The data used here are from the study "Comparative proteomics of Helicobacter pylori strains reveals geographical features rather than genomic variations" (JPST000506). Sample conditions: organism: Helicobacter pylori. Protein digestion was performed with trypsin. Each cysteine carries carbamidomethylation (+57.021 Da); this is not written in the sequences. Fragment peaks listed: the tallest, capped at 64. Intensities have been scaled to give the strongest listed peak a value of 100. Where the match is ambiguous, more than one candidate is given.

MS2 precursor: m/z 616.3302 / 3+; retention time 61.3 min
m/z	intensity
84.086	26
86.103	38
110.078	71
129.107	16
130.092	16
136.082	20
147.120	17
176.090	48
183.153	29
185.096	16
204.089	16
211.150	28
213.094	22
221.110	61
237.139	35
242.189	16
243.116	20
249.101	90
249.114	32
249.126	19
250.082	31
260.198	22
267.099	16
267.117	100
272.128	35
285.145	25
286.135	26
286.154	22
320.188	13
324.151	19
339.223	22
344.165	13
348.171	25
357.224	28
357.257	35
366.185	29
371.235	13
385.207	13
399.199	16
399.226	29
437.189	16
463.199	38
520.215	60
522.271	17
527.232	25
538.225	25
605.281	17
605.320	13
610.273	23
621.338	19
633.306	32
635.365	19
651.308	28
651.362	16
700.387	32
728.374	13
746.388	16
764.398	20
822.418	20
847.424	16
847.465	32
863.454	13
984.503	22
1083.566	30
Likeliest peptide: EHVDGIIVHFGGQTPLK (99%)
Formula: C84H131N23O24
Monoisotopic mass: 1845.9737 Da
Precursor error: -2.7 ppm
Backbone bonds with an ion: 10 of 16
Residues the ladder does not order: E1-H2, D4-G5, G11-T14, L16-K17
Peak identities:
| m/z | ion |
|---|---|
| 267.12 | b2 |
| 249.10 | b2-H2O |
| 520.22 | b5-H2O |
| 463.20 | b4-H2O |
| 272.13 | int VDG |
| 357.26 | y3 |
| 700.39 | y7 |
| 633.31 | b6-H2O |
| 847.47 | y8 |
| 1083.57 | y10 |
| 366.19 | b3 |
| 399.23 | int DGII |
| 651.31 | b6 |
| 286.14 | int DGI |
| 348.17 | b3-H2O |
| 538.23 | b5 |
| 260.20 | y2 |
| 984.50 | y9 |
| 764.40 | b7 |
| 242.19 | y2-H2O |
| 746.39 | b7-H2O |
| 863.45 | b8 |
| 385.21 | int VDGI |